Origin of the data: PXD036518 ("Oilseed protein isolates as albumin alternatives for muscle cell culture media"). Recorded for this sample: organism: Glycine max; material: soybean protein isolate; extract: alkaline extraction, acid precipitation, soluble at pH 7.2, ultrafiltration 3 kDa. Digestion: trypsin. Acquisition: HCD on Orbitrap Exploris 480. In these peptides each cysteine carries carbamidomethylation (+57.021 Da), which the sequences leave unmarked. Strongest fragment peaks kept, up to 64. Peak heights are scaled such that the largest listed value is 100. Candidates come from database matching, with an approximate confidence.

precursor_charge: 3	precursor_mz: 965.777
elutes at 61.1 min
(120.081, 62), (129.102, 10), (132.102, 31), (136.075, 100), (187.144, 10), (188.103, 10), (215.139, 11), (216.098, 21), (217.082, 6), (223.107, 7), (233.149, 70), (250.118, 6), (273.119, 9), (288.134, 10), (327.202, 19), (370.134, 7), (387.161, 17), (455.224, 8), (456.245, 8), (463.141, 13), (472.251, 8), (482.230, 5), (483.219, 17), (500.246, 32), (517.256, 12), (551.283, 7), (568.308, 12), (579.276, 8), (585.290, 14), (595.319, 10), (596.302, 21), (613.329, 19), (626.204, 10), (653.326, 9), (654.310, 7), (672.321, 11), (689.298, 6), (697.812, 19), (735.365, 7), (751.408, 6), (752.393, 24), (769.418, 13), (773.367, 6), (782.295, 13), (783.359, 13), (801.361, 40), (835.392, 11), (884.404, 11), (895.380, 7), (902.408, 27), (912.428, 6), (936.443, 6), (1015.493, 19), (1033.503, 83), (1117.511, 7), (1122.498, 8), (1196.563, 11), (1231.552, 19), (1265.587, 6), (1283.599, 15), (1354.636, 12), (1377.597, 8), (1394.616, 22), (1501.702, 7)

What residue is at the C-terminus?
It is leucine or isoleucine (L/I).

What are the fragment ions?
ion	m/z
y1 +L	132.102
y2 +T	233.149
y8	936.443
y9 +P	1033.503
y9++	517.256
y10 +Y	1196.563
y11 +S	1283.599
y12 +A	1354.636
y13 +F	1501.702
b2 +NT	216.098
b3 +G	273.119
b4 +N	387.161
b5 +L	500.246
b6 +L	613.329
b8 +GV	769.418
b11 +CGM	1117.511
b12 +N	1231.552
b13 +Y	1394.616
y2-H2O	215.139
y6-H2O	689.298
y9-H2O	1015.493
y11-H2O	1265.587
b4-NH3	370.134
b5-H2O	482.230
b5-NH3	483.219
b6-H2O	595.319
b6-NH3	596.302
b7-NH3	653.326
b8-H2O	751.408
b8-NH3	752.393
b9-NH3	912.428
b13-NH3	1377.597
a2	188.103
a5	472.251
int. ES	217.082
int. PTK	327.202
int. PTKE	456.245
int. CGMN	463.141
int. PTKEE	585.290
int. PTKEES	672.321
imm F	120.081
imm Y	136.075

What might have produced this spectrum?
NTGNLLGVCGMNYFASYPTKEESETL
Posterior probability: 99%